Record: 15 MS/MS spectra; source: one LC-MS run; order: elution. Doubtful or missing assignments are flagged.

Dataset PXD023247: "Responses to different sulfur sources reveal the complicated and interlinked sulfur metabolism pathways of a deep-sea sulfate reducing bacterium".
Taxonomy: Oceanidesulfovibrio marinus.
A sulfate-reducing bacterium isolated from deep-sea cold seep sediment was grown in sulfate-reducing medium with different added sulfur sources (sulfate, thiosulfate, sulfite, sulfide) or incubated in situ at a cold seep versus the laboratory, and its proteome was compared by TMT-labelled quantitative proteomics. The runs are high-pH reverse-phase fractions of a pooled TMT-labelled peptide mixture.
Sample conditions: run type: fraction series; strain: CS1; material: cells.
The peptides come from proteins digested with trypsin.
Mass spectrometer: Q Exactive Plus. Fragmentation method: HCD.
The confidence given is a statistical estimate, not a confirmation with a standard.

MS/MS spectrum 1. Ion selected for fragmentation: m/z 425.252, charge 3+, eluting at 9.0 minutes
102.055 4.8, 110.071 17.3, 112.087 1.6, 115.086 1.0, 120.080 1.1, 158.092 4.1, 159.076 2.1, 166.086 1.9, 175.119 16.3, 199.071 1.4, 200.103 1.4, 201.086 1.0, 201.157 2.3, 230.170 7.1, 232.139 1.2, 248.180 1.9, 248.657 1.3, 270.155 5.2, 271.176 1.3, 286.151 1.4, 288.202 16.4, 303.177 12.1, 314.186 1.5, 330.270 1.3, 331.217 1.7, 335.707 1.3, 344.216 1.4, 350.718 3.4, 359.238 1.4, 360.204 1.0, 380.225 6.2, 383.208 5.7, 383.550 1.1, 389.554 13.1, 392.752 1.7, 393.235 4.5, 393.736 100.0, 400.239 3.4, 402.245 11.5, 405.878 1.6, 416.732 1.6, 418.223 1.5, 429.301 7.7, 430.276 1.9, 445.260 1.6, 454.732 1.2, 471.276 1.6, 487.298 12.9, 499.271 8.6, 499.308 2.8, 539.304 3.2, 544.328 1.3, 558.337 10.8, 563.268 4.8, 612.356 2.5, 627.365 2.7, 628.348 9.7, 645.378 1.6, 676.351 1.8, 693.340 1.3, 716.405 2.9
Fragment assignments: 102.055 (imm. E), 112.087 (imm. R-NH3), 158.092 (y1-NH3), 175.119 (y1), 200.103 (internal AAG), 230.170 (tag ion), 271.176 (y2-NH3), 288.202 (y2), 314.186 (b4-H2O 2+), 330.270 (a1), 359.238 (y3), 429.301 (b2), 430.276 (y4), 487.298 (y5), 627.365 (b4-H2O), 628.348 (b4-NH3), 645.378 (b4)
Peptide candidates:
  [+229.1629]-KAESAAGAALR [70%]
  K[+229.1629]AESAAGAALR [30%]
Localization is not certain.

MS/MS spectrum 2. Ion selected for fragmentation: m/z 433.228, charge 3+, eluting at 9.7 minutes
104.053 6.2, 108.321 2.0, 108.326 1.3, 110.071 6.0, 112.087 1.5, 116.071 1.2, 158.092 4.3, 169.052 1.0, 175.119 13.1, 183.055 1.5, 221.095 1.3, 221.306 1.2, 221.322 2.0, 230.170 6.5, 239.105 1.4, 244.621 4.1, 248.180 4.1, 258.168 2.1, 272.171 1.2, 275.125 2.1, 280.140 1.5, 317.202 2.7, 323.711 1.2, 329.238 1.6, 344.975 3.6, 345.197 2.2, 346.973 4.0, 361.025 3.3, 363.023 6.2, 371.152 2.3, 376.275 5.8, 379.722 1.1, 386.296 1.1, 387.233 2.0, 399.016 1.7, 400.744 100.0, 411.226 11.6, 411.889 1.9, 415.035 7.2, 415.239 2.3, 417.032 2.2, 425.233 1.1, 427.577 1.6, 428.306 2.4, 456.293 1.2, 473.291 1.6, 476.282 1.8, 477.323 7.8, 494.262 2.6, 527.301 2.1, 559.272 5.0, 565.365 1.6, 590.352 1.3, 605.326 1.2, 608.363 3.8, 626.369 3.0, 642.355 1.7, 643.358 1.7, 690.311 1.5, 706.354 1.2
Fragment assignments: 104.053 (imm. M), 110.071 (imm. H), 230.170 (tag ion), 244.621 (b4 2+), 275.125 (b2), 280.140 (b5 2+), 376.275 (y1), 477.323 (y2), 559.272 (b5), 590.352 (y3-H2O), 608.363 (y3), 690.311 (b6)
Peptide candidates:
  HHVNAMMTK[+229.1629] [85%]
  something unlisted [15%]
Monoisotopic mass: 1296.6634 Da; Matched intensity: 19%; Bonds covered: 6 of 8; Residues the ladder does not order: V3-N4

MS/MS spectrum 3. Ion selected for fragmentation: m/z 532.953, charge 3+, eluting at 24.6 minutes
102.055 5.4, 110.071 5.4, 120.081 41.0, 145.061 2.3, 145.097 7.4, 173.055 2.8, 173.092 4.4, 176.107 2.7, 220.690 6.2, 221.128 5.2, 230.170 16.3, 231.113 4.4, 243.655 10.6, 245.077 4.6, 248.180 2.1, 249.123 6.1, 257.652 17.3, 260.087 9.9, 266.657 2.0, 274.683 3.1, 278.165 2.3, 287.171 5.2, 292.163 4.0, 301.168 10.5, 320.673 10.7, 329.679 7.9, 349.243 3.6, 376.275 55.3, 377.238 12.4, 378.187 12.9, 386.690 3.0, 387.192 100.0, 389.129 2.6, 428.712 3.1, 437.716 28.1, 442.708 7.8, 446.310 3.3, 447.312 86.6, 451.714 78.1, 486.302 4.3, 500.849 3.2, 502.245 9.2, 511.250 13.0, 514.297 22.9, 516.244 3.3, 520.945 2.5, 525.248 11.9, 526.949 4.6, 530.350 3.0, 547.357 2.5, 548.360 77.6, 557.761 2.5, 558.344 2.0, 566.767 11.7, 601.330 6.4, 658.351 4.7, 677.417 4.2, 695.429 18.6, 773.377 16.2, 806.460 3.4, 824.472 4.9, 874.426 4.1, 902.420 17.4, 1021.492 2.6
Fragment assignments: 102.055 (imm. E), 110.071 (imm. H), 120.081 (imm. F), 145.061 (internal SG), 145.097 (internal TA-CO), 173.055 (internal GN[+0.9840]), 173.092 (internal TA), 221.128 (internal FT-CO), 230.170 (tag ion), 231.113 (internal FT-H2O), 245.077 (internal N[+0.9840]E), 249.123 (internal FT), 257.652 (b2 2+), 260.087 (internal SGN[+0.9840]), 274.683 (y3 2+), 292.163 (b3-H2O 2+), 301.168 (b3 2+), 320.673 (b4-H2O 2+), 329.679 (b4 2+), 349.243 (a1), 376.275 (y1), 377.238 (b1), 378.187 (b5-H2O 2+), 387.192 (b5 2+), 389.129 (internal SGN[+0.9840]E), 442.708 (b6-H2O 2+), 447.312 (y2), 451.714 (b6 2+), 486.302 (a2), 514.297 (b2), 516.244 (b7-H2O 2+), 525.248 (b7 2+), 526.949 (precursor-H2O 3+), 530.350 (y3-H2O), 548.360 (y3), 566.767 (b8-H2O 2+), 601.330 (b3), 658.351 (b4), 677.417 (y4-H2O), 695.429 (y4), 773.377 (b5), 806.460 (y5-H2O), 824.472 (y5), 874.426 (a6), 902.420 (b6)
Peptide candidates:
  [+229.1629]-FHSGN[+0.9840]EFTAK[+229.1629] [99%]
Monoisotopic mass: 1595.8350 Da; Matched intensity: 88%; Bonds covered: 9 of 9; Residues the ladder does not order: none

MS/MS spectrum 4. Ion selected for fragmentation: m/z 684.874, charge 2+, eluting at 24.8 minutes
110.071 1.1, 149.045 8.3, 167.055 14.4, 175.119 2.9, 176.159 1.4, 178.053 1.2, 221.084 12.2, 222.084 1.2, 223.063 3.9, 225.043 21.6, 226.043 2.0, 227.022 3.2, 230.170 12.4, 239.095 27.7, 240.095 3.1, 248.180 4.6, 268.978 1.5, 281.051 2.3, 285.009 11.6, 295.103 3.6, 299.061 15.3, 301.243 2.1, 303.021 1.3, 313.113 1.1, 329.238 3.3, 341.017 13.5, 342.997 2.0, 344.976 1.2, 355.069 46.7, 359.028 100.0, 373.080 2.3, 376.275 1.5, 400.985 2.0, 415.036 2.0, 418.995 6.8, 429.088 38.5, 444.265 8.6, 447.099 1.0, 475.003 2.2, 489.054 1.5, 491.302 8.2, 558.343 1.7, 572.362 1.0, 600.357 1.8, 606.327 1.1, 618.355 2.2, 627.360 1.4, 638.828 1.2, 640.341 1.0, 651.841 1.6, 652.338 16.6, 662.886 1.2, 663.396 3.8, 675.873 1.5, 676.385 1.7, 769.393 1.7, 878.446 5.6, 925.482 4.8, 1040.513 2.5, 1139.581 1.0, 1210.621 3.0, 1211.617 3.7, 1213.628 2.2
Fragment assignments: 230.170 (tag ion), 301.243 (a1), 329.238 (b1), 444.265 (b2), 491.302 (y2), 572.362 (a4), 600.357 (b4), 606.327 (y3), 618.355 (b7 2+), 675.873 (precursor-H2O 2+), 769.393 (y4), 878.446 (b6), 925.482 (y6), 1040.513 (y7)
Peptide candidates:
  [+229.1629]-VDGVYDK[+229.1629]D [85%]
  something unlisted [15%]
Monoisotopic mass: 1367.7338 Da; Matched intensity: 12%; Bonds covered: 6 of 7; Residues the ladder does not order: G3-V4

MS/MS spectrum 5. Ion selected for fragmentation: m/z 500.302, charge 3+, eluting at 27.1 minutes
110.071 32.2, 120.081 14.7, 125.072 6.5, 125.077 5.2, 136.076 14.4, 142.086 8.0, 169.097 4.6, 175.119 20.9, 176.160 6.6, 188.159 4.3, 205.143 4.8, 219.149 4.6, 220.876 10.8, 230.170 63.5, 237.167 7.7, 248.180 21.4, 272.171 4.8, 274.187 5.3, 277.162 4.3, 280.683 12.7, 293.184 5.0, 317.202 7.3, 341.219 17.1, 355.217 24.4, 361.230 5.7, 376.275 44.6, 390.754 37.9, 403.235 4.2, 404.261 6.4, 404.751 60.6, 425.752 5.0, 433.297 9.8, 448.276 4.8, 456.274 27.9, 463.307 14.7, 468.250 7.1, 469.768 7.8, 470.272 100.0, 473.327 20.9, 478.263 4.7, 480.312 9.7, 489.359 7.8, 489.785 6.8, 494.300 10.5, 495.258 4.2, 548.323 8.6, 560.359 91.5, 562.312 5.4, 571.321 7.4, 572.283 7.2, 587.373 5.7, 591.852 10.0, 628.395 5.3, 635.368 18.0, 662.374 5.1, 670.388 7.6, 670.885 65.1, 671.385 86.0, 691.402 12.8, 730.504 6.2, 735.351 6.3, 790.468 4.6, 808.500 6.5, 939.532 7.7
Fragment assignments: 110.071 (imm. H), 230.170 (tag ion), 361.230 (b4 2+), 376.275 (y1), 425.752 (b5 2+), 433.297 (y2), 480.312 (b2), 548.323 (y3)
Peptide candidates:
  [+229.1629]-LHIQEVDGK[+229.1629] with an M+2 precursor [70%]
  something unlisted [30%]

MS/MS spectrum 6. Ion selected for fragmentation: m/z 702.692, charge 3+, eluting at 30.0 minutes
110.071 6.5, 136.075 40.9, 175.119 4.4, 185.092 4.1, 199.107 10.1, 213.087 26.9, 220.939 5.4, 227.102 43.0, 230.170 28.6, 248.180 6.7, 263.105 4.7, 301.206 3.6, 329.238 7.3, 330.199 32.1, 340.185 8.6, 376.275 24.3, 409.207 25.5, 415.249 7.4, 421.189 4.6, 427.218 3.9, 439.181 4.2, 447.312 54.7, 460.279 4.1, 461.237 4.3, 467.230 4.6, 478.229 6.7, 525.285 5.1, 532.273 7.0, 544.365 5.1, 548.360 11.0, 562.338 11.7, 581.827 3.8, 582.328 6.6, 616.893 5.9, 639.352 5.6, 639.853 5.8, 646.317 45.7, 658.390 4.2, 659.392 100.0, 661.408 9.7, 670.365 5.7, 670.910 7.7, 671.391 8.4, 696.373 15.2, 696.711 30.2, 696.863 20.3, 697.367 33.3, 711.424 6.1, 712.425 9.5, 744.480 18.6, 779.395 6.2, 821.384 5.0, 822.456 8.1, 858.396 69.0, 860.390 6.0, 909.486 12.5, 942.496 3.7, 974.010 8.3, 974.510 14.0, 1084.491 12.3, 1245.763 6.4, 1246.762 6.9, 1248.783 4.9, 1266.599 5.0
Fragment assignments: 136.075 (imm. Y), 185.092 (internal PD-CO), 199.107 (internal PE-CO), 213.087 (internal PD), 227.102 (internal PE), 230.170 (tag ion), 301.206 (b1), 330.199 (y4 2+), 340.185 (internal PEI), 376.275 (y1), 427.218 (internal PEIS), 439.181 (internal PDPE), 447.312 (y2), 461.237 (b2), 532.273 (b3), 562.338 (y3), 646.317 (b4), 659.392 (y4), 822.456 (y5), 858.396 (b6), 909.486 (y6), 1084.491 (b8), 1266.599 (b10-H2O)
Peptide candidates:
  [+229.1629]-AC[+57.0215]ANPDPEISYPDAK[+229.1629] [99%]
Monoisotopic mass: 2105.0505 Da; Matched intensity: 60%; Bonds covered: 12 of 14; Residues the ladder does not order: P5-D6, P7-E8

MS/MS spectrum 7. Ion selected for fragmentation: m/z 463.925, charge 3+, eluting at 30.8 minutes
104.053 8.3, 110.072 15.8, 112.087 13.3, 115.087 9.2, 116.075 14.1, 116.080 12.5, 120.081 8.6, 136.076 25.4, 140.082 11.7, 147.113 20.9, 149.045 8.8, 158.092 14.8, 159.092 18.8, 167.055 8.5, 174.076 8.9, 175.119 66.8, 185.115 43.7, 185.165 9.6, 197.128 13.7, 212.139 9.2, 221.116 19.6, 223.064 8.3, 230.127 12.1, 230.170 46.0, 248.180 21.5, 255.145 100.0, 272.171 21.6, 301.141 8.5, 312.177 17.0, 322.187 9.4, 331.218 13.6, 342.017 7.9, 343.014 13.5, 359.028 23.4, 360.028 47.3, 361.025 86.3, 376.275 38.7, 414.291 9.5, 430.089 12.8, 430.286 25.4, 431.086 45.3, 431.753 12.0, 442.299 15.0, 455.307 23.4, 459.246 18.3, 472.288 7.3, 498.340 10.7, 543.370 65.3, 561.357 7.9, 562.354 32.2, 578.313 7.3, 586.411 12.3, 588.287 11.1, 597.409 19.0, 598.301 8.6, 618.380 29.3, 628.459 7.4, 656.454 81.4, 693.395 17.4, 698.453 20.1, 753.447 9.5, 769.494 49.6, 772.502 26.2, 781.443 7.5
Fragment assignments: 104.053 (imm. M), 110.072 (imm. H), 159.092 (imm. W), 230.170 (tag ion), 376.275 (y1), 562.354 (y2), 598.301 (b5), 693.395 (y3)
Peptide candidates:
  M[+15.9949]VTHIVMWK[+229.1629] [55%]
  something unlisted [45%]

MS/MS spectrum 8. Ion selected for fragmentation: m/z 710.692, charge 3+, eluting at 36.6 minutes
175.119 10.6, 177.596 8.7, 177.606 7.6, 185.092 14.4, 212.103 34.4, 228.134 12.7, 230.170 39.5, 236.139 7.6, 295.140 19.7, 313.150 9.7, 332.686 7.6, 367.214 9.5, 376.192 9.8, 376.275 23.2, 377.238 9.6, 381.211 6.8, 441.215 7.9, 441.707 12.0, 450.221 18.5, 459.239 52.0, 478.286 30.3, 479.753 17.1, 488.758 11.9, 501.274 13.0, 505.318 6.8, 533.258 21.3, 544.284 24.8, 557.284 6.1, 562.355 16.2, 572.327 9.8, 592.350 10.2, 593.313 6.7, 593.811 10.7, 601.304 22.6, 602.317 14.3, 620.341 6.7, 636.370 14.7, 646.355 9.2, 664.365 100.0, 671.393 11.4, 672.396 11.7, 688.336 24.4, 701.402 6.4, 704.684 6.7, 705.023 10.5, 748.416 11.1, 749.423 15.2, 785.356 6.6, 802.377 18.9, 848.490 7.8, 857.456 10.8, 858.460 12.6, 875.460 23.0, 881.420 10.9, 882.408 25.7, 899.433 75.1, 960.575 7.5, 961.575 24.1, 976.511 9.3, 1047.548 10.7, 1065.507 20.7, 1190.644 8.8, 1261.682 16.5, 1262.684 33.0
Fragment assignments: -
Peptide candidates: unidentified

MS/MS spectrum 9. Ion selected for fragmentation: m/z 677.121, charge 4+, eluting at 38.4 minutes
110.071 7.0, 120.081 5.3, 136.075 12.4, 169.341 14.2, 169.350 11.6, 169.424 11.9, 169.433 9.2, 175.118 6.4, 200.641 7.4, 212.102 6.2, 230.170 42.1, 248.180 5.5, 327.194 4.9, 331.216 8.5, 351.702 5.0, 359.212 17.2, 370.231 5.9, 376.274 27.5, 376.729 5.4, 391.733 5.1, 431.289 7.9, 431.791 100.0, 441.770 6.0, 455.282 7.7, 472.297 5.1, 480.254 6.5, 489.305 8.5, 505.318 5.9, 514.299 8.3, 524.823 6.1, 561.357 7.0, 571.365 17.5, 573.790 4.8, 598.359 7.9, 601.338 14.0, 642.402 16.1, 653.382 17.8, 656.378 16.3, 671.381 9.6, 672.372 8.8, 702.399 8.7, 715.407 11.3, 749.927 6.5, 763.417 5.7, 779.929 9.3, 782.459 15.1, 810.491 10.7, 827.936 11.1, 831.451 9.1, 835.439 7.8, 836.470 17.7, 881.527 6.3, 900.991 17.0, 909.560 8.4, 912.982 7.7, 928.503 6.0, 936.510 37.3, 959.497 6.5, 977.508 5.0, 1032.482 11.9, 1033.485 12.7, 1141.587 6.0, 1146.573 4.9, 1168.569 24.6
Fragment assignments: 136.075 (imm. Y), 175.118 (y1), 230.170 (tag ion), 331.216 (b1), 653.382 (b4), 749.927 (y12 2+), 831.451 (y13 2+), 912.982 (y14 2+), 977.508 (y15 2+), 1141.587 (y11)
Peptide candidates:
  [+229.1629]-TPPQVEYYK[+229.1629]PGAEDVVEAVR [90%]
Monoisotopic mass: 2704.4478 Da; Matched intensity: 16%; Bonds covered: 8 of 19; Residues the ladder does not order: P2-Q4, P10-V19

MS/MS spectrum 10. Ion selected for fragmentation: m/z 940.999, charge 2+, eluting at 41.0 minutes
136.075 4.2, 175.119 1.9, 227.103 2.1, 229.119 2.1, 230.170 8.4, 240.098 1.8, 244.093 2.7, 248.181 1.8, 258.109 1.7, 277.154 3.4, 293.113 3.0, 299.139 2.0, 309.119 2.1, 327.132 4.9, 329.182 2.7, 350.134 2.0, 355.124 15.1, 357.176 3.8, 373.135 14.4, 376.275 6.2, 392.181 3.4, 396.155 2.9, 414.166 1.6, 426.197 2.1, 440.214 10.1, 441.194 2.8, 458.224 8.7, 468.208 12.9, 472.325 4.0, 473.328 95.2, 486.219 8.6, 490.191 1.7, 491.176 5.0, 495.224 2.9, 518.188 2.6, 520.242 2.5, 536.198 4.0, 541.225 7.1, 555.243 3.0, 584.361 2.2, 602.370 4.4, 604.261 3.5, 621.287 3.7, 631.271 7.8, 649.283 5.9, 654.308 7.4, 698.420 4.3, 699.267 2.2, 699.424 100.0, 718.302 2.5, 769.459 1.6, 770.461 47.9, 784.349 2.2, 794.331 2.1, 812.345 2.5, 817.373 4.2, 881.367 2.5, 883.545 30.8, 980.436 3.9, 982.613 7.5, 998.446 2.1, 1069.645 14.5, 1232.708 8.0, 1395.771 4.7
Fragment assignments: 136.075 (imm. Y), 227.103 (internal PE), 229.119 (internal DI), 230.170 (tag ion), 240.098 (b3-H2O), 244.093 (internal GAD), 258.109 (b3), 277.154 (internal IY), 299.139 (internal YY-CO), 327.132 (internal YY), 355.124 (b4-H2O), 357.176 (internal GADI), 373.135 (b4), 376.275 (y1), 392.181 (internal DIY), 396.155 (internal YYS-H2O), 414.166 (internal YYS), 458.224 (a5), 468.208 (b5-H2O), 473.328 (y2), 486.219 (b5), 555.243 (internal DIYY), 584.361 (y3-H2O), 602.370 (y3), 621.287 (a6), 631.271 (b6-H2O), 649.283 (b6), 699.424 (y4), 770.461 (y5), 784.349 (a7), 794.331 (b7-H2O), 812.345 (b7), 881.367 (b8-H2O), 883.545 (y6), 980.436 (b9-H2O), 982.613 (y7), 998.446 (b9), 1069.645 (y8), 1232.708 (y9), 1395.771 (y10)
Peptide candidates:
  EGADIYYSVIAPEPK[+229.1629] [99%]
Monoisotopic mass: 1879.9770 Da; Matched intensity: 85%; Bonds covered: 12 of 14; Residues the ladder does not order: E1-A3

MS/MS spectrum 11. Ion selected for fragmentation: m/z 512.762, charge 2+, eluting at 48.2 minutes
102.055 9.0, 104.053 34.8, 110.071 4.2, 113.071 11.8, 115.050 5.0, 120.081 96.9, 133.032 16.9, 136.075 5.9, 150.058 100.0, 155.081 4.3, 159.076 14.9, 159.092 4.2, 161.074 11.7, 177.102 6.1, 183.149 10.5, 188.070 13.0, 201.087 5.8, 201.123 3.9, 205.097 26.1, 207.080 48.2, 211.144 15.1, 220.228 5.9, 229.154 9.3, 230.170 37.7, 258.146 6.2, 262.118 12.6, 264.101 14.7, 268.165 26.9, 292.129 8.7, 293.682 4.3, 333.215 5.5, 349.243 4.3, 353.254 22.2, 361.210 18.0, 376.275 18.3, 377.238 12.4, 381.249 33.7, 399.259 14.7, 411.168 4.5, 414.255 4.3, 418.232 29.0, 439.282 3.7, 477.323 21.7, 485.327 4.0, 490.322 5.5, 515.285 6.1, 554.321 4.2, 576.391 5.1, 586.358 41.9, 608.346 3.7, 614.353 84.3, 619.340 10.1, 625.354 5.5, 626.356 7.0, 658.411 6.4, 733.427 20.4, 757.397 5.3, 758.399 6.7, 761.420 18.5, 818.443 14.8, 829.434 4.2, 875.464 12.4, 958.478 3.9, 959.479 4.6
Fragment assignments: 104.053 (imm. M), 115.050 (internal GG), 120.081 (imm. F), 150.058 (y1), 155.081 (internal GP), 177.102 (internal FG-CO), 205.097 (internal FG), 207.080 (y2), 230.170 (tag ion), 262.118 (internal FGG), 264.101 (y3), 333.215 (a1), 361.210 (b1), 411.168 (y4), 418.232 (b2), 515.285 (b3), 586.358 (a4), 614.353 (b4), 733.427 (a5), 761.420 (b5), 818.443 (b6), 875.464 (b7)
Peptide candidates:
  [+229.1629]-MGPVFGGM [99%]
Monoisotopic mass: 1023.5084 Da; Matched intensity: 62%; Bonds covered: 7 of 7; Residues the ladder does not order: none

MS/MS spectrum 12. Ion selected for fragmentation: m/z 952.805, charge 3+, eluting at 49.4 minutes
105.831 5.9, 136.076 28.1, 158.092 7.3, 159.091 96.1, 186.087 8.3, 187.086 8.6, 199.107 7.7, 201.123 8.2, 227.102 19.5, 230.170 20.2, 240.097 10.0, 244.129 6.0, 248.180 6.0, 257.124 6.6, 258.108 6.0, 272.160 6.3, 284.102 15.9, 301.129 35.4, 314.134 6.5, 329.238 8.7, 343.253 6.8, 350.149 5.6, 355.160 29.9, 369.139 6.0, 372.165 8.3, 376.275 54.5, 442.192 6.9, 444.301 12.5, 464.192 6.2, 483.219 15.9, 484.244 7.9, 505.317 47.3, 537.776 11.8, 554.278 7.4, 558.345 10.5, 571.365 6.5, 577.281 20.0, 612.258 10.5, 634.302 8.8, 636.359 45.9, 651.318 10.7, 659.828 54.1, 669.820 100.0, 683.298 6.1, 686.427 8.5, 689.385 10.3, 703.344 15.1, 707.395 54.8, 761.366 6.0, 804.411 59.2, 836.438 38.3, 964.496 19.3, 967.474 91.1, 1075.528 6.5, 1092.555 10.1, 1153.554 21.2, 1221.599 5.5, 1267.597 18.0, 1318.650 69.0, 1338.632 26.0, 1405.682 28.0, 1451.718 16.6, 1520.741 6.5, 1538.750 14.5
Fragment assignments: 136.076 (imm. Y), 158.092 (internal NA-CO), 159.091 (imm. W), 186.087 (internal NA), 199.107 (internal PE-CO), 201.123 (internal LS), 227.102 (internal PE), 230.170 (tag ion), 240.097 (internal EQ-H2O), 257.124 (internal QQ), 258.108 (internal EQ), 272.160 (internal ALS), 301.129 (internal WN), 314.134 (internal SPE), 350.149 (internal YW), 355.160 (internal PEQ), 372.165 (internal WNA), 376.275 (y1), 442.192 (internal SPEQ), 444.301 (b2), 464.192 (internal YWN), 483.219 (internal PEQQ), 505.317 (y2), 537.776 (y7-H2O 2+), 558.345 (b3), 612.258 (internal PEQQE), 636.359 (y3), 651.318 (y9-NH3 2+), 659.828 (y9 2+), 683.298 (internal PEQQEA), 689.385 (b4), 703.344 (y10 2+), 707.395 (y4), 804.411 (b5), 836.438 (y5), 964.496 (y6), 967.474 (b6), 1075.528 (y7-NH3), 1092.555 (y7), 1153.554 (b7), 1221.599 (y8), 1267.597 (b8), 1318.650 (y9), 1338.632 (b9), 1405.682 (y10), 1451.718 (b10), 1520.741 (b11-H2O), 1538.750 (b11)
Peptide candidates:
  [+229.1629]-TINMDYWNALSPEQQEAMEK[+229.1629] [98%]
Monoisotopic mass: 2855.3876 Da; Matched intensity: 83%; Bonds covered: 18 of 19; Residues the ladder does not order: T1-I2

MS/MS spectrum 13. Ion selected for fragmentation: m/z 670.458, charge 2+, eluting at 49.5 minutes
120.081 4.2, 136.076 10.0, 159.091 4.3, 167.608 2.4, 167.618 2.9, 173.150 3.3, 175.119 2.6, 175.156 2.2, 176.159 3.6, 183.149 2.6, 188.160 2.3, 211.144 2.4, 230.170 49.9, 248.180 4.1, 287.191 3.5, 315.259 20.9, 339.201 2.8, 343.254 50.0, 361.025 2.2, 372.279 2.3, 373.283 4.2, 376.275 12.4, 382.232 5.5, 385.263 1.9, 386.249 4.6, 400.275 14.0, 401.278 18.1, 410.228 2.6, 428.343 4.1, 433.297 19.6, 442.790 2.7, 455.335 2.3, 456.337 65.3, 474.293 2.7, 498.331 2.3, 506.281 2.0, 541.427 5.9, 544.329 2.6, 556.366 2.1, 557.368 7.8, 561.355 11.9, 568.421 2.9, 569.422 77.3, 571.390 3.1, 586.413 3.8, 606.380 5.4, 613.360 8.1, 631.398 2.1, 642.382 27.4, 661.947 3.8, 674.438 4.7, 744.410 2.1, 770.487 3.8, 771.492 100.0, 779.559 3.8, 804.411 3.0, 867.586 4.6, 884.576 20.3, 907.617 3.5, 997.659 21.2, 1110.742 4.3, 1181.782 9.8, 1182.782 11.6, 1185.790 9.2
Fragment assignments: 183.149 (internal LP-CO), 211.144 (internal LP), 230.170 (tag ion), 315.259 (a1), 339.201 (internal PLQ), 343.254 (b1), 376.275 (y1), 386.249 (y5 2+), 428.343 (a2), 433.297 (y2), 442.790 (y6 2+), 456.337 (b2), 541.427 (a3), 544.329 (y3-NH3), 561.355 (y3), 569.422 (b3), 661.947 (precursor-NH3 2+), 674.438 (y4), 771.492 (y5), 779.559 (b5), 884.576 (y6), 907.617 (b6), 997.659 (y7)
Peptide candidates:
  [+229.1629]-ILLPLQGK[+229.1629] [99%]
Monoisotopic mass: 1338.9005 Da; Matched intensity: 69%; Bonds covered: 7 of 7; Residues the ladder does not order: none

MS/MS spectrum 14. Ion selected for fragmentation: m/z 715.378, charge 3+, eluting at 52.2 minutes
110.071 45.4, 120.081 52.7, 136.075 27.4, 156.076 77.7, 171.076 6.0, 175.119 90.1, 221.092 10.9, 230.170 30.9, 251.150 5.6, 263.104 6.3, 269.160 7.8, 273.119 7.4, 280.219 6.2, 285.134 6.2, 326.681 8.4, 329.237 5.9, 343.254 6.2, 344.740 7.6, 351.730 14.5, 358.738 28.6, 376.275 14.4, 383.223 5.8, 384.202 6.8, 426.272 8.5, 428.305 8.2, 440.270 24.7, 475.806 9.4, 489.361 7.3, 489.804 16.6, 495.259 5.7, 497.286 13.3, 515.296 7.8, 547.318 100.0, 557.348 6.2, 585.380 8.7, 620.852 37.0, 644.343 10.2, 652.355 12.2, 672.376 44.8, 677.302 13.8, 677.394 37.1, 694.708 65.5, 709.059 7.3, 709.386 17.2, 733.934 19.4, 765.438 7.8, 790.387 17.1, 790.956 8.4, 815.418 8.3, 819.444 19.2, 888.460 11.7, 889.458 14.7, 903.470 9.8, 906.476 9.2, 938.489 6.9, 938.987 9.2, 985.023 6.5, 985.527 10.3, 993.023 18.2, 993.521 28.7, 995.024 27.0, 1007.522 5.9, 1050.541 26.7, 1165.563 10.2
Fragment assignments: 110.071 (imm. H), 120.081 (imm. F), 156.076 (y1), 230.170 (tag ion), 251.150 (y2-H2O), 269.160 (y2), 326.681 (y5 2+), 329.237 (b1), 383.223 (y6 2+), 384.202 (internal HFV), 428.305 (b2), 497.286 (y4-H2O), 515.296 (y4), 557.348 (b3), 652.355 (y5), 672.376 (b4), 765.438 (y6), 815.418 (b13 2+), 819.444 (b5), 888.460 (b6-H2O), 906.476 (b6), 938.489 (b15 2+), 938.987 (b15 2+ 13C), 995.024 (b16 2+), 1007.522 (b7)
Peptide candidates:
  [+229.1629]-VVEDFSTSGEVLHFVIH [99%]
Monoisotopic mass: 2143.1153 Da; Matched intensity: 37%; Bonds covered: 12 of 16; Residues the ladder does not order: S8-V11, F14-V15

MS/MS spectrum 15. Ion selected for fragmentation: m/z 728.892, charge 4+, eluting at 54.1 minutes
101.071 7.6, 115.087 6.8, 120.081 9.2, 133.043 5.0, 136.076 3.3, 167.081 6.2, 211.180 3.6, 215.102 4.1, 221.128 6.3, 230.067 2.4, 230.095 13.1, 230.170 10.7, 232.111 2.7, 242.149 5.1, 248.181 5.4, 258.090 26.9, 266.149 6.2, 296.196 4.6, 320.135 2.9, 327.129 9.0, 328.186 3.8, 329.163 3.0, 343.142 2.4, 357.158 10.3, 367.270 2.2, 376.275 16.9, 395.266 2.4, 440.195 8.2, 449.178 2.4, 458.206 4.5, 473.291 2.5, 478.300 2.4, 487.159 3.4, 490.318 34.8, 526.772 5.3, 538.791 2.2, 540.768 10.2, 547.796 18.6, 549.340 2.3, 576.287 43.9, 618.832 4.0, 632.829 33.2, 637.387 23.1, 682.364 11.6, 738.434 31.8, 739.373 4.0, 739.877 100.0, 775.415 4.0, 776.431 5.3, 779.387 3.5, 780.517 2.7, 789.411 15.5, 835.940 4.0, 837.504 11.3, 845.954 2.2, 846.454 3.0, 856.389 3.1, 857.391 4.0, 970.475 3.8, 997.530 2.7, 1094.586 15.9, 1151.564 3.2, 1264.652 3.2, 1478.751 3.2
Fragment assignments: 101.071 (imm. Q), 120.081 (imm. F), 133.043 (imm. C(cam)), 215.102 (internal VD), 230.095 (internal PC[+57.0215]-CO), 230.170 (tag ion), 242.149 (internal LQ), 258.090 (internal PC[+57.0215]), 266.149 (b3-H2O 2+), 328.186 (internal LVD), 357.158 (internal PC[+57.0215]V), 376.275 (y1), 458.206 (internal PC[+57.0215]VT), 473.291 (y2-NH3), 490.318 (y2), 538.791 (y7-H2O 2+), 540.768 (b8 2+), 547.796 (y7 2+), 576.287 (b9 2+), 632.829 (b10 2+), 637.387 (y3), 682.364 (b11 2+), 738.434 (y4), 739.877 (b12 2+), 775.415 (y11 2+), 779.387 (b5), 789.411 (b13 2+), 837.504 (y5), 845.954 (b14 2+), 846.454 (b14 2+ 13C), 997.530 (y6), 1094.586 (y7), 1151.564 (b9), 1264.652 (b10), 1478.751 (b12)
Peptide candidates:
  [+229.1629]-Q[-17.0265]AHETPGFALVDVLQPC[+57.0215]VTFNK[+229.1629] [65%]
  something unlisted [35%]